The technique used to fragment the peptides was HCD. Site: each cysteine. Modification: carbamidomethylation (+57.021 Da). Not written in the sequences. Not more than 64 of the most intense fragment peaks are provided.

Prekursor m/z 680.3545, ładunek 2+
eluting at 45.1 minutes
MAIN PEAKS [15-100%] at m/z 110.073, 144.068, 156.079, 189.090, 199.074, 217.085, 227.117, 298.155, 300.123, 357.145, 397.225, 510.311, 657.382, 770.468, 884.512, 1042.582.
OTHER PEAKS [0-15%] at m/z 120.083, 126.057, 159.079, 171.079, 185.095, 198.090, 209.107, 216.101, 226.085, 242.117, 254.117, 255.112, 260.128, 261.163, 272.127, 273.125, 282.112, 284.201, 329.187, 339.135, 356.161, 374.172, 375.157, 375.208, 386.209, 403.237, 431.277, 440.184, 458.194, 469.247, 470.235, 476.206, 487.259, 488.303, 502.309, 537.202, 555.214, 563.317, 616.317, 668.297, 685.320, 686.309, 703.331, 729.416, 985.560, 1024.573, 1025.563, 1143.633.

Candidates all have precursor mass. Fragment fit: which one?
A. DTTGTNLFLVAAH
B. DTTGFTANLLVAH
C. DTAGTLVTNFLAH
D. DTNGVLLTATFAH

A, sequence DTTGTNLFLVAAH. Matched ions (b and y): 15 for A, 7 for B, 5 for C and 4 for D.

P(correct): 0.99
Matched peaks: 110.07 (Imm-H), 120.08 (Imm-F), 156.08 (y1), 159.08 (int(TG)), 189.09 (a2), 198.09 (int(TN-H2O)), 199.07 (b2-H2O), 209.11 (y2-H2O), 216.10 (int(TN)), 217.09 (b2), 227.12 (y2), 242.12 (int(TTG-H2O)), 255.11 (int(GTN-H2O)), 260.13 (int(TTG)), 261.16 (int(LF)), 273.13 (int(GTN)), 284.20 (int(LVA)), 298.16 (y3), 300.12 (b3-H2O), 329.19 (int(TNL)), 357.15 (b4-H2O), 374.17 (int(TGTN)), 375.16 (b4), 375.21 (int(NLF)), 386.21 (int(GTNL)), 397.23 (y4), 458.19 (b5-H2O), 476.21 (b5), 510.31 (y5), 563.32 (y11-H2O^2+), 657.38 (y6), 685.32 (b7-H2O), 686.31 (b7-NH3), 703.33 (b7), 770.47 (y7), 884.51 (y8), 985.56 (y9), 1024.57 (y10-H2O), 1025.56 (y10-NH3), 1042.58 (y10), 1143.63 (y11)